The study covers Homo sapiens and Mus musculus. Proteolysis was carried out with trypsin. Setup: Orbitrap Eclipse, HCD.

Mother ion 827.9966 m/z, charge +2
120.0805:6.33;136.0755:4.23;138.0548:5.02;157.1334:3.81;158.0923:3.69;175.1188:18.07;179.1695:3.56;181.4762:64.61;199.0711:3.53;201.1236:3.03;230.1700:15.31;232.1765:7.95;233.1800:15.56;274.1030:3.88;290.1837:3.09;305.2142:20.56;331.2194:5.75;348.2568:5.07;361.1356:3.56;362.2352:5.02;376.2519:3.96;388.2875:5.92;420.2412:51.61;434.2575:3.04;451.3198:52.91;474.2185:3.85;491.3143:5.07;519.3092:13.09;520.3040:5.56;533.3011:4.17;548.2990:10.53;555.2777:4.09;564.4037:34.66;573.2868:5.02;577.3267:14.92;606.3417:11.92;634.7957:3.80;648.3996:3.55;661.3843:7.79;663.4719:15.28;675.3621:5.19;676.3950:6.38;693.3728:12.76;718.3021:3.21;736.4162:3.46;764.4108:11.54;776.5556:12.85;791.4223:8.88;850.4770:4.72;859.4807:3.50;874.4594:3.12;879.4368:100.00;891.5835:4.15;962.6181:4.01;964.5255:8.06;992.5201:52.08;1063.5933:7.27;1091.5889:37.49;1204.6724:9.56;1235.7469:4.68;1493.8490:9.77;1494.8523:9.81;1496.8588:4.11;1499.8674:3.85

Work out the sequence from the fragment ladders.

For the precursor at m/z 827.9966 in charge state 2+, the neutral mass is 1653.979 Da.

The y series is read from the C-terminus and starts from water plus a proton (19.018):
y1 451.3198: +432.3020 = K(+304.21)
y2 564.4037: +113.0839 = L/I
y3 663.4719: +99.0682 = V
y4 776.5556: +113.0837 = L/I
y5 891.5835: +115.0279 = D
y6 962.6181: +71.0346 = A
y(n) 1235.7469: +273.1288 = a gap that fits C(+57.02) + L/I, or S + W (order open)
Final y -> MH+: 419.24 = D with the terminal +304.21

b series (read from the N-terminus; start 1.007, a proton):
b1 420.2412: +419.2339 = D with the terminal +304.21
b2 519.3092: +99.0680 = V
b3 606.3417: +87.0325 = S
b4 693.3728: +87.0311 = S
b5 764.4108: +71.0380 = A
b6 879.4368: +115.0260 = D
b7 992.5201: +113.0833 = L/I
b8 1091.5889: +99.0688 = V
b9 1204.6724: +113.0835 = L/I
From the last b ion to the whole peptide (MH+, less water): 432.30 = K(+304.21)

Record: peptide [TMTpro]-DVSSADLVIK[TMTpro], matched; mass 1653.980 Da, calculated. The ladders do not distinguish L from I.

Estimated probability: 99%
Assignments:
* 879.4368 = b6
* 451.3198 = y1
* 992.5201 = b7
* 420.2412 = b1
* 1091.5889 = b8
* 564.4037 = y2
* 305.2142 = intact tag
* 663.4719 = y3
* 519.3092 = b2
* 776.5556 = y4
* 693.3728 = b4
* 606.3417 = b3
* 764.4108 = b5
* 1204.6724 = b9
* 964.5255 = a7
* 1063.5933 = a8
* 675.3621 = b4-H2O
* 491.3143 = a2
* 1235.7469 = y9
* 891.5835 = y5
* 962.6181 = y6
* 274.1030 = int. SAD
* 361.1356 = int. SSAD
* 736.4162 = a5